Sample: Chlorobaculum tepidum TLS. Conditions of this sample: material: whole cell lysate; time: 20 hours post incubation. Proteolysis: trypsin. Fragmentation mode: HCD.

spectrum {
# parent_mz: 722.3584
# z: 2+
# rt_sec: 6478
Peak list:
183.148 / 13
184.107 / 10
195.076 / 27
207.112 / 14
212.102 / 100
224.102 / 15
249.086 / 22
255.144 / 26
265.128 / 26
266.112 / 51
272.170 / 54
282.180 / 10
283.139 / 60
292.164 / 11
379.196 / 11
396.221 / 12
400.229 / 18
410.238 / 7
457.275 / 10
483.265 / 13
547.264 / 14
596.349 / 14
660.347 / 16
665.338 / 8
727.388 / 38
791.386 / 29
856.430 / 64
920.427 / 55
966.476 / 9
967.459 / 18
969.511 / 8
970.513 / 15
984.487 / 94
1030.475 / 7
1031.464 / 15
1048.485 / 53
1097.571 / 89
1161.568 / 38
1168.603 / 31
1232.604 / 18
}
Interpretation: NPALQEMIM[Oxidation]GAPR (confidence 99%)
PTMs: oxidation on M9; Molecular formula: C60H102N18O19S2; Matched intensity: 88%; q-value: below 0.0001; Species: Chlorobaculum tepidum; Measured neutral mass: 1442.702 Da; Order not fixed by the main ion series: G10-A11, P12-R13
Peaks accounted for: 184.107: a2+, 195.076: b2-NH3+, 212.102: b2+, 255.144: a3+, 265.128: b3-H2O+, 266.112: b3-NH3+, 272.170: y2+, 282.180: internal PAL, 283.139: b3+, 379.196: b4-NH3+, 396.221: b4+, 400.229: y4+, 410.238: internal PALQ, 483.265: y5-CH4SO+, 547.264: y5+, 596.349: y6-CH4SO+, 660.347: y6+, 665.338: y12++, 727.388: y7-CH4SO+, 791.386: y7+, 856.430: y8-CH4SO+, 920.427: y8+, 984.487: y9-CH4SO+, 1030.475: y9-H2O+, 1031.464: y9-NH3+, 1048.485: y9+, 1097.571: y10-CH4SO+, 1161.568: y10+, 1168.603: y11-CH4SO+, 1232.604: y11+